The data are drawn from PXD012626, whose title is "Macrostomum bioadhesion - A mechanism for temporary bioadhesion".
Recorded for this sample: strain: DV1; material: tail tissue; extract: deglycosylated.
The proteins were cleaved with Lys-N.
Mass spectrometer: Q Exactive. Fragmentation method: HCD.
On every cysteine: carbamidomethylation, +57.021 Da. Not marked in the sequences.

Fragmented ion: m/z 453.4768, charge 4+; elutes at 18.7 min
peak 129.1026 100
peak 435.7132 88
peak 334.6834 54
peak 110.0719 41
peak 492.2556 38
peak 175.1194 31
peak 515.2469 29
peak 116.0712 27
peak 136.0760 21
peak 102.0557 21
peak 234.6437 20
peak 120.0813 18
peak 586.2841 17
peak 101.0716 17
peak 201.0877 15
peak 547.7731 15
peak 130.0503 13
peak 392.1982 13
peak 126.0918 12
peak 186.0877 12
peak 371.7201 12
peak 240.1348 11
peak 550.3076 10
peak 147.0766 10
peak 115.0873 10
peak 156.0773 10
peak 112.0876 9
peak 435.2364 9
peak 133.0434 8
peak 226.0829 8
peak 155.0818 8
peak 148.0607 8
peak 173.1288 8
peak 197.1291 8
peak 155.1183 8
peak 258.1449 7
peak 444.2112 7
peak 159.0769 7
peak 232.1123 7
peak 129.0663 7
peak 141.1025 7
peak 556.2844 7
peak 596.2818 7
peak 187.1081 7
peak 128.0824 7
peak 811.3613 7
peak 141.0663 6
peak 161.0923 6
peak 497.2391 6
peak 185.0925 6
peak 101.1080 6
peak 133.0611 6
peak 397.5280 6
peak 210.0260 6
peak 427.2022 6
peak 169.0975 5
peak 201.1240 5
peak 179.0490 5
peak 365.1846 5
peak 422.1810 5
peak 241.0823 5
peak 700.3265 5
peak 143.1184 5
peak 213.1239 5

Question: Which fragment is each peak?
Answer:
y1: 175.1194
y3 2+: 234.6437
y5 2+: 334.6834
y6 2+: 392.1982
y7 2+: 435.7132
y8 2+: 492.2556
y9 2+: 556.2844
b2: 258.1449
b4: 444.2112
b5: 515.2469
b6: 586.2841
b7: 700.3265
y7-NH3 2+: 427.2022
y9-NH3 2+: 547.7731
b2-H2O: 240.1348
b3-H2O 2+: 185.0925
b5-H2O: 497.2391
b8-NH3: 811.3613
a1: 101.1080
GA internal: 129.0663
LS-CO internal: 173.1288
AN internal: 186.0877
AE internal: 201.0877
LS internal: 201.1240
immonium Q: 101.0716
immonium E: 102.0557
immonium H: 110.0719
immonium R-NH3: 112.0876

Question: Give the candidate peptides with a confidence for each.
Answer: KEEGAANQLSDAEHRR
Reliability: 99%

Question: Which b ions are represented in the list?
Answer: b2, b4, b5, b6 and b7.

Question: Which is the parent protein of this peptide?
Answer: Structural maintenance of chromosomes protein (BOX15_Mlig028690g1, A0A267G3X2), residues 357 to 372 (other genes whose proteins hold it: 3).

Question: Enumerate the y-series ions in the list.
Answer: y1, y3, y5, y6, y7, y8 and y9.